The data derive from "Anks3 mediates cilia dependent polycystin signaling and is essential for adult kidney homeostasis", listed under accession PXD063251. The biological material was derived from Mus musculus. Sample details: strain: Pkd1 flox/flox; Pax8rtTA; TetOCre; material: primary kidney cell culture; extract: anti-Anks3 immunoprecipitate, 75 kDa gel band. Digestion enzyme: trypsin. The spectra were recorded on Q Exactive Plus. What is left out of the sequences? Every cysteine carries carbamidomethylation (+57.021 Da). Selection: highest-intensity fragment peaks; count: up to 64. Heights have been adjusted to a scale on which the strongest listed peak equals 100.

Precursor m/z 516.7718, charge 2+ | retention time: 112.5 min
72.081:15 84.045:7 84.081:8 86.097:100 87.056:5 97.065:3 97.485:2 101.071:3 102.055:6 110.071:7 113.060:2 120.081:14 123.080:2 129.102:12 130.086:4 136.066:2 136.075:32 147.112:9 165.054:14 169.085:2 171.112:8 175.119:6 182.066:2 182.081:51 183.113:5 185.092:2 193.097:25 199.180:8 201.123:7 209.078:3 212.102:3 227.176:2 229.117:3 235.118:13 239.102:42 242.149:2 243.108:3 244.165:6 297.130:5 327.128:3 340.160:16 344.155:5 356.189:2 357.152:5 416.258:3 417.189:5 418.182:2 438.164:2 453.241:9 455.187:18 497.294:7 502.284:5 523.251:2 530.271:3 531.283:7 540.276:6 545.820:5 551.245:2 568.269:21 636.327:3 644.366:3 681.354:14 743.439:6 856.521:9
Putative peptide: DPNQILIGY (near certain, 99%)
Chemical formula: C47H73N11O15
Calculated mass: 1031.5288 Da
Precursor mass error: +0.3 ppm
Share of listed intensity explained: 59%
Bonds covered: 6 of 8
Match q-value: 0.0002
Protein match: LLGL scribble cell polarity complex component 2 (Llgl2, Q3TJ91)
Species: Mus musculus
Specificity: one end was not made by the enzyme
Order taken from the database: D1-N3
Interpreted peaks: 84.05 imm(Q-17), 86.10 imm(L/I), 87.06 imm(N), 101.07 imm(Q), 136.08 imm(Y), 171.11 int. IG, 182.08 y1, 185.09 a2, 199.18 int. IL-28, 212.10 int. PN, 227.18 int. IL, 239.10 y2, 242.15 int. QI, 243.11 int. NQ, 327.13 b3, 340.16 int. PNQ, 356.19 int. NQI, 438.16 b4-17, 453.24 int. PNQI, 455.19 b4, 540.28 a5, 551.25 b5-17, 568.27 b5, 681.35 b6